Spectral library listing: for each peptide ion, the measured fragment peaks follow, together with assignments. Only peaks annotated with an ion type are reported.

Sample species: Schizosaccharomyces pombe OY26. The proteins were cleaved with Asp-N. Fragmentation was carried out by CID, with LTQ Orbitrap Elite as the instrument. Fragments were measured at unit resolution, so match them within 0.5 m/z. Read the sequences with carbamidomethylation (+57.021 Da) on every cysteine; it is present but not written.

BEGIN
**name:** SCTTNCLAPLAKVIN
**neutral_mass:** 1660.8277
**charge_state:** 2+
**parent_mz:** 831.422
|mz|RA %|assignment|
|:---|:---|:---|
|473.34|11|y4|
|544.33|10|y5|
|707.15|7|b6-NH3|
|724.30|6|b6|
|737.39|11|y7-NH3|
|754.44|100|y7|
|755.47|49|y7 isotope|
|765.83|31|b14++|
|788.20|8|y14++|
|890.28|13|b8-H2O|
|891.26|19|b8-NH3|
|892.34|10|b8-NH3 isotope|
|908.29|15|b8|
|909.38|10|b8 isotope|
|938.57|9|y9|
|1098.54|6|y10|
|1189.40|7|b11|
|1416.65|12|b13|
|1417.64|12|b13 isotope|
END
Confidence in the match: almost certain, 99%